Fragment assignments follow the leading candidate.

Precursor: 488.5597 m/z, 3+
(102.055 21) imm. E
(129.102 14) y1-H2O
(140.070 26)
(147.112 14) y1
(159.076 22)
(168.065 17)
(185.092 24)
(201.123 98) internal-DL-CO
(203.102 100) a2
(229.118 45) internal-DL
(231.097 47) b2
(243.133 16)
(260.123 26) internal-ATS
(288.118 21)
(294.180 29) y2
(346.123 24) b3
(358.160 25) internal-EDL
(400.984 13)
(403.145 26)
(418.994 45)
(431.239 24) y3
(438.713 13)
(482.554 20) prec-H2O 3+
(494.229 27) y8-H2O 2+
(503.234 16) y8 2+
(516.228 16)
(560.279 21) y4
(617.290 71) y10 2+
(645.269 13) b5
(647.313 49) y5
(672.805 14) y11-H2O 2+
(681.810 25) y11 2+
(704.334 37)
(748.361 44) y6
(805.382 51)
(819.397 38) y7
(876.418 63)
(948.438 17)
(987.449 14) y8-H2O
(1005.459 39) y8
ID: TEDLE(cam)ATSEHFK
Assignment confidence: possible, 45%
Other possibilities: TEDLEATSE(cam)HFK, unlikely, 15%
Too few site-determining ions to place the modification firmly.

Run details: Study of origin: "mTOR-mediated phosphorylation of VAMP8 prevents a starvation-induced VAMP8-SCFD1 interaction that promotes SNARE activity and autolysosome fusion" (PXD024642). Sample: Homo sapiens. Proteolytic enzyme: trypsin. Run on LTQ Orbitrap, fragmented with HCD.